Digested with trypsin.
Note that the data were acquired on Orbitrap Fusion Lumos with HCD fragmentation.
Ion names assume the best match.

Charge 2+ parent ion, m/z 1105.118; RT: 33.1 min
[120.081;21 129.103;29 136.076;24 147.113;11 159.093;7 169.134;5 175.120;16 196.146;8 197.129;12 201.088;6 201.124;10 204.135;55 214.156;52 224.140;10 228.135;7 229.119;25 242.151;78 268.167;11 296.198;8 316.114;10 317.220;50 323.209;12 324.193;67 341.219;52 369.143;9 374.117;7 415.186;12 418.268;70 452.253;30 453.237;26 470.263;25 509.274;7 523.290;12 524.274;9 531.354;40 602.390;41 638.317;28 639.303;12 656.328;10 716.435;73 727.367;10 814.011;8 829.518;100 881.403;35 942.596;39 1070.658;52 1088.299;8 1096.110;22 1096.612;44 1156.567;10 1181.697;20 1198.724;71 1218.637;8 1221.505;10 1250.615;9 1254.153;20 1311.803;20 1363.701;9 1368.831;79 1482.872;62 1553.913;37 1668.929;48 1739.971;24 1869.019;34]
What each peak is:
- y1 +K, 147.113
- y2 +G, 204.135
- y3 +L, 317.220
- y4 +T, 418.268
- y5 +L, 531.354
- y6 +A, 602.390
- y7 +N, 716.435
- y8 +L, 829.518
- y9 +I, 942.596
- y10 +Q, 1070.658
- y11 +Q, 1198.724
- y12 +L, 1311.803
- y13 +G, 1368.831
- y14 +N, 1482.872
- y15 +A, 1553.913
- y16 +D, 1668.929
- y17 +A, 1739.971
- y18 +E, 1869.019
- b2 +QL, 242.151
- b3 +V, 341.219
- b4 +E, 470.263
- b6 +AD, 656.328
- b7 +A, 727.367
- y1-H2O, 129.103
- y11-NH3, 1181.697
- b2-H2O, 224.140
- b3-H2O, 323.209
- b3-NH3, 324.193
- b4-H2O, 452.253
- b4-NH3, 453.237
- b5-H2O, 523.290
- b5-NH3, 524.274
- b6-H2O, 638.317
- b6-NH3, 639.303
- b9-NH3, 881.403
- b12-NH3, 1250.615
- b13-NH3, 1363.701
- a2, 214.156
- precursor-H2O^2, 1096.110
- precursor-NH3^2, 1096.612
- int. EA, 201.088
- int. VE-CO, 201.124
- int. LN, 228.135
- int. VE, 229.119
- int. EAD, 316.114
- int. VEAD, 415.186
Peptide: QLVEADANGLQQILNALTLGK
Match probability: 0.99
Molecular formula: C96H165N27O32 | Bond coverage: 19 of 20 | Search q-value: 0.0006 | Stretches of unproven order: Q1-L2